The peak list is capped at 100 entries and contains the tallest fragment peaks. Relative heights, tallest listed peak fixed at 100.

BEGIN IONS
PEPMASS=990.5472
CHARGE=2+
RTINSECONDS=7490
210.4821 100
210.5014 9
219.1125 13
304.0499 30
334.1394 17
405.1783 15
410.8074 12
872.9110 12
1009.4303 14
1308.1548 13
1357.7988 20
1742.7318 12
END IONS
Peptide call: AFDAFAPELFSLIGQIIK
Match confidence: low
Competing matches: none in contention
Measured neutral mass: 1979.080 Da
Peaks accounted for: 219.1125 b2, 334.1394 b3, 405.1783 b4, 1357.7988 y12

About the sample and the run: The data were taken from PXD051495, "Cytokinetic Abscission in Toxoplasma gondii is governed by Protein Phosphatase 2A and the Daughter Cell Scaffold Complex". In terms of species, the sample is from Toxoplasma gondii. The protein sample was treated with trypsin for digestion. Tandem mass spectra were obtained on Q Exactive HF.